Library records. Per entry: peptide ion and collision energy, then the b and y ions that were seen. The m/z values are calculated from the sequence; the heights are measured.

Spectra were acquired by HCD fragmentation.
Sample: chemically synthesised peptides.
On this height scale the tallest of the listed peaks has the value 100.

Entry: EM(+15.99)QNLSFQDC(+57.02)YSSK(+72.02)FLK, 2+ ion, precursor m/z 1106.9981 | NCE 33
  147.1128 / 85% [y1]
  260.1969 / 96% [y2]
  277.0853 / 74% [b2]
  405.1439 / 81% [b3]
  407.2653 / 98% [y3]
  607.3813 / 81% [y4]
  694.4134 / 96% [y5]
  781.4454 / 100% [y6]
  944.5088 / 67% [y7]

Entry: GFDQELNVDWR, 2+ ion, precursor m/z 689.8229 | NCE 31
  175.1190 / 21% [y1]
  205.0972 / 24% [b2]
  320.1241 / 6% [b3]
  345.1719 / 2% [y5++]
  361.1983 / 44% [y2]
  401.7140 / 1% [y6++]
  448.1827 / 5% [b4]
  466.2352 / 3% [y7++]
  476.2252 / 18% [y3]
  530.2645 / 1% [y8++]
  575.2936 / 4% [y4]
  577.2253 / 6% [b5]
  689.3365 / 100% [y5]
  802.4206 / 25% [y6]
  931.4632 / 30% [y7]
  1059.5217 / 8% [y8]
  1174.5487 / 2% [y9]

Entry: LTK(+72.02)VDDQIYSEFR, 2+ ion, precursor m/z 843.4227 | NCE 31
  175.1190 / 67% [y1]
  215.1390 / 13% [b2]
  322.1874 / 15% [y2]
  415.2551 / 68% [b3]
  451.2299 / 15% [y3]
  514.3235 / 5% [b4]
  538.2620 / 36% [y4]
  636.2988 / 8% [y10++]
  701.3253 / 53% [y5]
  736.3568 / 13% [y11++]
  744.3774 / 2% [b6]
  786.8807 / 1% [y12++]
  814.4094 / 26% [y6]
  942.4680 / 52% [y7]
  1057.4949 / 39% [y8]
  1172.5219 / 100% [y9]
  1271.5902 / 51% [y10]
  1471.7063 / 27% [y11]

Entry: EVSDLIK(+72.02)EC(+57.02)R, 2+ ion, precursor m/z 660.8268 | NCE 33
  175.1190 / 100% [y1]
  229.1183 / 15% [b2]
  316.1503 / 16% [b3]
  429.2344 / 17% [b7++]
  1005.5034 / 5% [y7]

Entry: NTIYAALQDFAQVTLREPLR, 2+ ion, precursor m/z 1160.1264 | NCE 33
  175.1190 / 45% [y1]
  216.0979 / 18% [b2]
  329.1819 / 32% [b3]
  385.2558 / 47% [y3]
  492.2453 / 14% [b4]
  563.2824 / 12% [b5]
  634.3195 / 7% [b6]
  665.3855 / 100% [y11++]
  996.0391 / 7% [y17++]
  1329.7638 / 19% [y11]

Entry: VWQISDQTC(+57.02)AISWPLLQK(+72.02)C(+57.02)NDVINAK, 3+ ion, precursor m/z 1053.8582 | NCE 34
  147.1128 / 100% [y1]
  286.1550 / 46% [b2]
  332.1928 / 75% [y3]
  414.2136 / 62% [b3]
  445.2769 / 45% [y4]

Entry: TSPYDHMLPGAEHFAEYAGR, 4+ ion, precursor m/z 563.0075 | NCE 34
  175.1190 / 12% [y1]
  189.0870 / 25% [b2]
  232.1404 / 3% [y2]
  286.1397 / 1% [b3]
  303.1775 / 5% [y3]
  435.5388 / 8% [y12+++]
  466.2408 / 18% [y4]
  475.7276 / 17% [y8++]
  540.2489 / 2% [y9++]
  562.6000 / 7% [y15+++]
  575.7675 / 2% [y10++]
  595.2834 / 19% [y5]
  600.9423 / 4% [y16+++]
  604.2782 / 12% [y11++]
  652.8046 / 100% [y12++]
  655.2967 / 7% [y17+++]
  666.3206 / 59% [y6]
  687.6476 / 26% [y18+++]
  692.3036 / 1% [b19+++]
  701.2889 / 1% [b6]
  709.3466 / 14% [y13++]
  716.6583 / 2% [y19+++]
  774.8668 / 7% [y14++]
  813.3890 / 58% [y7]
  832.3294 / 2% [b7]
  843.3963 / 5% [y15++]
  900.9097 / 4% [y16++]
  950.4479 / 20% [y8]
  982.4414 / 5% [y17++]
  1079.4905 / 5% [y9]
  1150.5276 / 2% [y10]
  1207.5491 / 6% [y11]
  1304.6018 / 21% [y12]
  1417.6859 / 3% [y13]
  1548.7263 / 1% [y14]

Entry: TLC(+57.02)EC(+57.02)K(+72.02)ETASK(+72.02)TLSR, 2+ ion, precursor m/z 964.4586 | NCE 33
  175.1190 / 28% [y1]
  215.1390 / 24% [b2]
  262.1510 / 29% [y2]
  375.2350 / 18% [y3]
  476.2827 / 45% [y4]
  676.3988 / 25% [y5]
  763.4308 / 62% [y6]
  834.4680 / 63% [y7]
  935.5156 / 95% [y8]
  1064.5582 / 100% [y9]
  1264.6743 / 59% [y10]

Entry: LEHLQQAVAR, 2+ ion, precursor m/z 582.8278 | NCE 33
  175.1190 / 11% [y1]
  243.1339 / 5% [b2]
  246.1561 / 6% [y2]
  345.2245 / 4% [y3]
  380.1928 / 40% [b3]
  416.2616 / 7% [y4]
  461.7645 / 100% [y8++]
  493.2769 / 7% [b4]
  526.2858 / 9% [y9++]
  544.3202 / 20% [y5]
  621.3355 / 6% [b5]
  672.3787 / 68% [y6]
  749.3940 / 2% [b6]
  785.4628 / 64% [y7]
  820.4312 / 3% [b7]
  919.4996 / 2% [b8]
  922.5217 / 25% [y8]
  1051.5643 / 2% [y9]